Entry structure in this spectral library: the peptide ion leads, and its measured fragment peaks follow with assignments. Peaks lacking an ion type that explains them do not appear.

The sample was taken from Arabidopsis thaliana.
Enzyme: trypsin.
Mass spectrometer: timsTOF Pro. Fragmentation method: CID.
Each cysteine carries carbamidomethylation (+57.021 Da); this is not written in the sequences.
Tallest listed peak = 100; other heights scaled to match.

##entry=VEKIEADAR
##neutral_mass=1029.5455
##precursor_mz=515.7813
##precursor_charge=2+
229.126 (2) (b2)
357.219 (3) (b3)
361.194 (1) (y3)
371.234 (2) (int EKI)
387.156 (2) (int EADA)
393.211 (6) (b7²⁺)
415.199 (5) (y4-NH3)
432.217 (6) (y4)
452.300 (9) (b4-H2O)
470.306 (9) (b4)
507.267 (3) (prec-NH3²⁺)
543.262 (3) (y5-H2O)
561.269 (79) (y5)
599.348 (6) (b5)
674.358 (100) (y6)
785.427 (7) (y7-NH3)
802.451 (53) (y7)
913.485 (13) (y8-H2O)
931.489 (53) (y8)
Match confidence: 0.99

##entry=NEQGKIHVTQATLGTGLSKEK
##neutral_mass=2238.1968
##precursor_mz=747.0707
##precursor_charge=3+
404.217 (4) (b7²⁺)
466.244 (2) (int HVTQ)
491.290 (5) (y4)
559.304 (4) (b10-H2O²⁺)
559.797 (4) (b10-NH3²⁺)
595.312 (2) (b11-NH3²⁺)
608.336 (2) (y12-NH3²⁺)
645.340 (7) (b12-H2O²⁺)
654.350 (4) (b12²⁺)
661.406 (3) (y6)
667.384 (5) (y13²⁺)
670.373 (2) (b6)
762.441 (2) (y7)
789.930 (2) (b15²⁺)
790.400 (3) (b7-NH3)
807.421 (6) (b7)
819.474 (16) (y8)
841.991 (3) (y16²⁺)
888.496 (3) (b8-H2O)
906.485 (5) (b8)
926.037 (3) (y18-NH3²⁺)
932.555 (12) (y9)
982.536 (1) (b19²⁺)
1007.546 (8) (b9)
1033.587 (5) (y10)
1104.645 (2) (y11)
1105.649 (3) (y11 13C)
1135.608 (5) (b10)
1206.642 (14) (b11)
1232.694 (1) (y12)
1402.773 (4) (b13-H2O)
1420.772 (7) (b13)
1477.797 (7) (b14)
1569.879 (4) (y15)
1850.087 (3) (y18-H2O)
1868.063 (6) (y18)
1979.119 (12) (y19-NH3)
1996.152 (8) (y19)
2239.235 (100) (prec)
Match confidence: 0.99

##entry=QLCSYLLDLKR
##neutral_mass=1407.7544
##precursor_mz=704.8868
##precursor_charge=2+
242.151 (9) (b2)
303.219 (9) (y2)
471.207 (11) (b4-H2O)
531.331 (38) (y4)
644.416 (53) (y5)
695.891 (95) (prec-H2O²⁺)
696.393 (100) (prec-H2O²⁺ 13C)
747.359 (5) (b6-H2O)
757.507 (52) (y6)
902.558 (7) (y7-H2O)
920.562 (6) (y7)
1007.596 (12) (y8)
1150.590 (5) (y9-NH3)
1167.629 (80) (y9)
Match confidence: 0.99